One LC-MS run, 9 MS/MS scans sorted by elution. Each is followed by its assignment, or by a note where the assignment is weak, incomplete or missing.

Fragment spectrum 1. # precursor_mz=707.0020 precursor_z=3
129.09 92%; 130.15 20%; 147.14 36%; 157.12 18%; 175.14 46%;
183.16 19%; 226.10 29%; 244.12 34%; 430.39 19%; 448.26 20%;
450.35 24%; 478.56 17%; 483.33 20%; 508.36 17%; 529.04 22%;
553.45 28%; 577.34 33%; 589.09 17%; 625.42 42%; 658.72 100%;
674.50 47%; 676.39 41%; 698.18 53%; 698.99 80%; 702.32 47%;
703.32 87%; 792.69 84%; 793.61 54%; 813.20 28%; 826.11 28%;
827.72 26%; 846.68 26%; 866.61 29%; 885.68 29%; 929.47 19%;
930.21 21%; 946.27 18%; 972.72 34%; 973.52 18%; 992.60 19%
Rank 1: SSSSDAPAVCLQNSENQRPK picked at isotope +1
Match probability: 0.90
Not ruled out: none close
Elemental formula: C84H140N28O34S | Precursor neutral mass: 2117.984 Da (M+1 peak)
Marked peaks: 147.14: y(1), 244.12: y(2), 658.72: y(11)^2, 792.69: y(14)^2, 885.68: y(16)^2, 972.72: y(18)^2, 175.14: b(2), 703.32: b(8), 674.50: b(14)^2, 129.09: y(1)-H2O, 226.10: y(2)-H2O, 157.12: b(2)-H2O

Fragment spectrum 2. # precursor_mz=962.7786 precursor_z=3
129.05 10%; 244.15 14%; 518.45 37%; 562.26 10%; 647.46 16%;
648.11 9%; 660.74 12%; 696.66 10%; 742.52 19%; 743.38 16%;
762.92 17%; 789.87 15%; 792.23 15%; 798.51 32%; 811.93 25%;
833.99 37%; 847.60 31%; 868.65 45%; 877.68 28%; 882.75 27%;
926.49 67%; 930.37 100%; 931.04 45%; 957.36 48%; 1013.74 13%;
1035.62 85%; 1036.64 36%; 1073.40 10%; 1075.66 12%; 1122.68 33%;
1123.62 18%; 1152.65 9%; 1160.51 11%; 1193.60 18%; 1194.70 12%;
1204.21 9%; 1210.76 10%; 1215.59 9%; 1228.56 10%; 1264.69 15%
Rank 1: GAS(ph)PNRSTSASSHACQAASPPVPAAASTPK
Match probability: 0.25
Not ruled out: GASPNRSTSAS(ph)SHACQAASPPVPAAASTPK, probability 0.20; GASPNRSTSASS(ph)HACQAASPPVPAAASTPK, probability 0.20; GASPNRSTS(ph)ASSHACQAASPPVPAAASTPK, probability 0.05
Precursor neutral mass: 2885.314 Da
Marked peaks (top candidate): 244.15: y(2), 742.52: y(8), 1035.62: y(11), 518.45: y(11)^2, 1122.68: y(12), 1193.60: y(13), 1264.69: y(14), 129.05: b(2), 660.74: b(13)^2, 811.93: b(16)^2, 847.60: b(17)^2, 882.75: b(18)^2, 926.49: b(19)^2, 1073.40: b(22)^2, 647.46: b(14)-H3PO4^2, 798.51: b(17)-H3PO4^2, 833.99: b(18)-H3PO4^2, 877.68: b(19)-H3PO4^2, 696.66: b(14)^2 or y(15)^2, 762.92: b(16)-H3PO4^2 or b(25)-H3PO4^3, 930.37: prec-H3PO4^3, 1036.64: y(11) iso1, 1123.62: y(12) iso1, 1194.70: y(13) iso1

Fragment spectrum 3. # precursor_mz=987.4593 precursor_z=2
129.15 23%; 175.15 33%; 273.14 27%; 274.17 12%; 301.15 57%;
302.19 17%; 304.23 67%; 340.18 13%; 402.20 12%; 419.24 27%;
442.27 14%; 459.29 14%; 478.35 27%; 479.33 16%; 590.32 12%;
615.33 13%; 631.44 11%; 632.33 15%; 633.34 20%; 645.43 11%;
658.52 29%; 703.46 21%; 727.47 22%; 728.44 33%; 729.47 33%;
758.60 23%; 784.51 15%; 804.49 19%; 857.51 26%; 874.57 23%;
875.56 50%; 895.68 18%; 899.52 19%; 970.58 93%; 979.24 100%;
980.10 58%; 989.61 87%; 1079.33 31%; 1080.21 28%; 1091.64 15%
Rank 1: HYTGPEAQTGNPQN(deam)GFVR
Match probability: 0.75
Not ruled out: HYTGPEAQTGNPQ(deam)NGFVR, probability 0.10
Precursor neutral mass: 1972.904 Da
Marked peaks (top candidate): 175.15: y(1), 478.35: y(4), 989.61: y(9), 645.43: y(12)^2, 758.60: y(14)^2, 301.15: b(2), 402.20: b(3), 459.29: b(4), 703.46: y(6)-H2O, 273.14: a(2), 728.44: a(7)

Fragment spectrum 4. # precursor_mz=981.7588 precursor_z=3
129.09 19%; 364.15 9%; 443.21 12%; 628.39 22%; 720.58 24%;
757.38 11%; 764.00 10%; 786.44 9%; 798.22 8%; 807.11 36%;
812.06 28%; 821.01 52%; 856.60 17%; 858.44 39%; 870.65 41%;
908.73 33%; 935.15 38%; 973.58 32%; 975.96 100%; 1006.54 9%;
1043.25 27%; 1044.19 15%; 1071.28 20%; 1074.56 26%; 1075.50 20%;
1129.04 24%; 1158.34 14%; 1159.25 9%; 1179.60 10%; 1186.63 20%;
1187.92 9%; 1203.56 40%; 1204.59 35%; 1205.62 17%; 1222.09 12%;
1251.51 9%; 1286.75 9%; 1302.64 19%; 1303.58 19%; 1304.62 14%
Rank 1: AGAGDEADDERSELSHVETDTEGGAGPGGR picked at isotope +1
Match probability: 0.60
Not ruled out: none close
Precursor neutral mass: 2942.255 Da (M+1 peak)
Marked peaks: 443.21: y(5), 628.39: y(8), 757.38: y(9), 858.44: y(10), 973.58: y(11), 1074.56: y(12), 1203.56: y(13), 1302.64: y(14), 720.58: y(15)^2, 764.00: y(16)^2, 1006.54: y(20)^2, 1071.28: y(21)^2, 129.09: b(2), 1303.58: b(13), 870.65: b(17)^2, 935.15: b(18)^2, 1043.25: b(20)^2, 1158.34: b(22)^2, 812.06: b(16)-H2O^2 or y(17)-NH3^2, 1075.50: y(12) iso1, 1204.59: y(13) iso1, 1304.62: b(13) iso1

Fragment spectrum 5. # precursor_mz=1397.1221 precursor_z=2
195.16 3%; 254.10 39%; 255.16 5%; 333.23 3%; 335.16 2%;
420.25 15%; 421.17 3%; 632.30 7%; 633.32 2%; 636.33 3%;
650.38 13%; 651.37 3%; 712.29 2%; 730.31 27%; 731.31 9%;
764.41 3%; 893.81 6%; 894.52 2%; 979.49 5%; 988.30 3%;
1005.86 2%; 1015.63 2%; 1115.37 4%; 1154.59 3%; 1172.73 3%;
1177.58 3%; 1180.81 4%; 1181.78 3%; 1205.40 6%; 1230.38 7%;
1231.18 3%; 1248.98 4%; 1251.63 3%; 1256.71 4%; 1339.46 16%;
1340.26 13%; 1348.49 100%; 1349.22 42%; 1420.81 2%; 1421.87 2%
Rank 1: none found
Precursor neutral mass: 2792.230 Da

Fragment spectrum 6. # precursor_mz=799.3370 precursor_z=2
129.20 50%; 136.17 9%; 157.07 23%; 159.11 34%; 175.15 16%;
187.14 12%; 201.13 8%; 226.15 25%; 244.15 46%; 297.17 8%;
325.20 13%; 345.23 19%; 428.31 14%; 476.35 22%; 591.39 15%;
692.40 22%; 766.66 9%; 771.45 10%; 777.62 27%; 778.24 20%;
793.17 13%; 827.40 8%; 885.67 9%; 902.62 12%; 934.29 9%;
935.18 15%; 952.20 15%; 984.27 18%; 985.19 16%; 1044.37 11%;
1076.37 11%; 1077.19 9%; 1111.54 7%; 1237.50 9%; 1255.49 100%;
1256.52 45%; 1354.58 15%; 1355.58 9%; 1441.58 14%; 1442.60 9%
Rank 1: GVSVCETECTD(-h2o)M(ox)GLR
Match probability: 0.20
Not ruled out: GVSVCETECT(-h2o)DM(ox)GLR, probability 0.15
Precursor neutral mass: 1596.659 Da
Marked peaks (top candidate): 175.15: y(1), 345.23: y(3), 1255.49: y(11), 1354.58: y(12), 1441.58: y(13), 157.07: b(2), 244.15: b(3), 1237.50: y(11)-H2O, 226.15: b(3)-H2O, 325.20: b(4)-H2O, 428.31: b(5)-H2O, 129.20: a(2), 1256.52: y(11) iso1, 1355.58: y(12) iso1, 1442.60: y(13) iso1

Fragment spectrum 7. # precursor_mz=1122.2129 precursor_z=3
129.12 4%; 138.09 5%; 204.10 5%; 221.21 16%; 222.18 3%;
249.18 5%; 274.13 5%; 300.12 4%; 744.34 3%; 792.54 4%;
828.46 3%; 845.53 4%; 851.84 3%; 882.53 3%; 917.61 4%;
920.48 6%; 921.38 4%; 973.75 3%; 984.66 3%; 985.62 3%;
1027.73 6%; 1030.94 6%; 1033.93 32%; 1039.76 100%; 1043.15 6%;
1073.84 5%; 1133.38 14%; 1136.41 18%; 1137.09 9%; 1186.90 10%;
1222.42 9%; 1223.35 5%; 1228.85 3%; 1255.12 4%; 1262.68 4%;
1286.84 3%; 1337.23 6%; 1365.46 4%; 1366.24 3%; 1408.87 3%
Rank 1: TFPSDSGTQATPDLLKGQQELTQQTNEETAK picked at isotope +1
Match probability: 0.75
Not ruled out: TFPSDSGTQATPDLLKGQQ(deam)ELTQQTNEETAK, probability 0.05; TFPSDSGTQATPDLLKGQ(deam)QELTQQTNEETAK, probability 0.05
Precursor neutral mass: 3363.617 Da (M+1 peak)
Marked peaks (top candidate): 792.54: y(7), 920.48: y(8), 1262.68: y(11), 973.75: y(17)^2, 1136.41: y(20)^2, 1186.90: y(21)^2, 1222.42: y(22)^2, 1365.46: y(25)^2, 1408.87: y(26)^2, 249.18: b(2), 129.12: y(1)-H2O, 221.21: a(2)

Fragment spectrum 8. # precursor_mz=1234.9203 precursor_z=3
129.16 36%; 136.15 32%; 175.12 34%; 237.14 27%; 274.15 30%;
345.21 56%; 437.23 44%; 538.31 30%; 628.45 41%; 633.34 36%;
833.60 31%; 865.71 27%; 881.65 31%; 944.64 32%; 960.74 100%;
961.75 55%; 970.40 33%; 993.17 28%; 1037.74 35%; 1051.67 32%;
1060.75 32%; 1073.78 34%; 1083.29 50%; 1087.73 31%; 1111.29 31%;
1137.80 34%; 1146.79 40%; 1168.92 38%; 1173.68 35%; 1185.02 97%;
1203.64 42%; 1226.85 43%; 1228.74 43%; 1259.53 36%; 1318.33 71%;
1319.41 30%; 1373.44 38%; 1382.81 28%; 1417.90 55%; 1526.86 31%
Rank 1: YTGDTISMAQTQLFAWEAYDKGSEVHLQ(deam)ADPTK
Match probability: 0.30
Not ruled out: YTGDTISMAQTQLFAWEAYDKGSEVHLQADPTK picked at isotope +1, probability 0.30; YTGDTISMAQTQ(deam)LFAWEAYDKGSEVHLQADPTK, probability 0.05
Precursor neutral mass: 3701.739 Da
Marked peaks (top candidate): 345.21: y(3), 1073.78: y(19)^2, 1203.64: y(21)^2, 1318.33: y(23)^2, 1417.90: y(25)^2, 1526.86: y(27)^2, 437.23: b(4), 538.31: b(5), 129.16: y(1)-H2O, 237.14: a(2), 136.15: Y immonium

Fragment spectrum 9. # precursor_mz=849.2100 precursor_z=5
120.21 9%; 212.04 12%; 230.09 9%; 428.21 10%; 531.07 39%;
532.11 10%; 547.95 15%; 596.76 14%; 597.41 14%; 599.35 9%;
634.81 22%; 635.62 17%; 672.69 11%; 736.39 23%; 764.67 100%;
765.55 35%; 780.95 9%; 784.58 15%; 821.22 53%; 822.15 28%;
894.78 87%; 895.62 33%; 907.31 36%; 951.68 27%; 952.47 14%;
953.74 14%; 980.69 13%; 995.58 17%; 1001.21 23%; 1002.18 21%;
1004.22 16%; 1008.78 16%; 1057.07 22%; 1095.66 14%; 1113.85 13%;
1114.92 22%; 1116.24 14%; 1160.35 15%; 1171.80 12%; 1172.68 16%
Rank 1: NDPNWANS(ph)PSKEKDFLSCDLIFLGSDAHPPLLPDRPR
Match probability: 0.55
Not ruled out: NDPNWANSPS(ph)KEKDFLSCDLIFLGSDAHPPLLPDRPR, probability 0.10; NDPNWANSPSKEKDFLS(ph)CDLIFLGSDAHPPLLPDRPR, probability 0.05
Precursor neutral mass: 4241.014 Da
Marked peaks (top candidate): 428.21: y(3), 531.07: y(9)^2, 634.81: y(11)^2, 764.67: y(14)^2, 821.22: y(15)^2, 894.78: y(16)^2, 1160.35: y(21)^2, 230.09: b(2), 1114.92: b(19)^2, 1171.80: b(20)^2, 212.04: b(2)-H2O, 597.41: b(11)-H3PO4^2, 1008.78: b(18)-H3PO4^2, 599.35: y(10)^2 or a(5), 736.39: y(6)-NH3 or y(13)^2, 120.21: F immonium

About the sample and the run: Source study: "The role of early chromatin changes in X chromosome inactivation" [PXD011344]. The specimen is from Mus musculus. The study examines the order of chromatin and transcription changes during X chromosome loss of activity, induced by doxycycline-driven Xist expression in female mouse embryonic stem cells. To find HDAC3 interaction partners, anti-FLAG immunoprecipitations from endogenously 3xFLAG-tagged HDAC3 cells were compared with untagged parental cells by label-free mass spectrometry, in five replicates each. Experimental condition: strain: TX1072 female embryonic stem cell line or derived clone; material: embryonic stem cell nuclear extract; extract: anti-FLAG immunoprecipitation, on-bead digest. The digesting enzyme was trypsin. Fragmentation: HCD; instrument: Orbitrap Fusion. Fragment tolerance: 0.5 m/z.